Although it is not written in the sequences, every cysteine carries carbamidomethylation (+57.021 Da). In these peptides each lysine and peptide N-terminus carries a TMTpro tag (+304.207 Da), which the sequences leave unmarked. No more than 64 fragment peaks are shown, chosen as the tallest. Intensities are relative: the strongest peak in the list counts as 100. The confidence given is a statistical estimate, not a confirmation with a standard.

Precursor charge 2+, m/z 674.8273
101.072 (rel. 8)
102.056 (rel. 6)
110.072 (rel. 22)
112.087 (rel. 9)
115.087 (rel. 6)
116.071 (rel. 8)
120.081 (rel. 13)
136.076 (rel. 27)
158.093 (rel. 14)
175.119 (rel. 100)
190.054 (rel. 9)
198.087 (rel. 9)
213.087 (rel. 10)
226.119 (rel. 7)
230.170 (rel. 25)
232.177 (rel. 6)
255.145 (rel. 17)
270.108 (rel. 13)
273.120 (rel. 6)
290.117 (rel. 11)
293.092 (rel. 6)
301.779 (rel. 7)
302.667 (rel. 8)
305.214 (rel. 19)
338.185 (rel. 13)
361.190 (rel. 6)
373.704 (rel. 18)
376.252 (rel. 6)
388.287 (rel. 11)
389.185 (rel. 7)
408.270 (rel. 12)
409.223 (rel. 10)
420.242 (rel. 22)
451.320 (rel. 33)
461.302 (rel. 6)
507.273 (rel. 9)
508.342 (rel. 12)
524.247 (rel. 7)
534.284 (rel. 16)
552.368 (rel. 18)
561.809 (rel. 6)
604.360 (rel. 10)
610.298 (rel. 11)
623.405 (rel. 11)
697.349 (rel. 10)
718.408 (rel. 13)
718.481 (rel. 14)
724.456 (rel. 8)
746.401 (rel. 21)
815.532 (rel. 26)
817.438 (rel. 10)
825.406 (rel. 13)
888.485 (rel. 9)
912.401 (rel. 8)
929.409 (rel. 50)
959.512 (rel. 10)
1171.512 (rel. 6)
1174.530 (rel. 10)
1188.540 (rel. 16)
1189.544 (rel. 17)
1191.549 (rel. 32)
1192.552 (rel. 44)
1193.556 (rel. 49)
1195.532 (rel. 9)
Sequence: DNYQFSDR
Assignment confidence: high, 95%
PTMs: only the fixed ones
Formula: C52[13C]7H86N14[15N]2O20
Monoisotopic mass: 1347.6380 Da
Precursor error: +1.5 ppm
Bonds covered: 5 of 7
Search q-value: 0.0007
Observed mass: 1347.640 Da
Residues the ladder does not order: F5-D7
Peak identities:
175.119,y1
524.247,y4
929.409,y7
420.242,b1
534.284,b2
697.349,b3
825.406,b4
1174.530,b7
158.093,y1-NH3
273.120,y2-NH3
101.072,imm. Q
112.087,imm. R-NH3
120.081,imm. F
136.076,imm. Y
305.214,tag ion

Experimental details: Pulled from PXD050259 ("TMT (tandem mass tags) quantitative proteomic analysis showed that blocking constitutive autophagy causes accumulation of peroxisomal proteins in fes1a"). The sample comes from Arabidopsis thaliana. The sample: material: seedlings; medium: MS solid medium. Protease: trypsin. MS/MS on Q Exactive HF, fragmentation by HCD.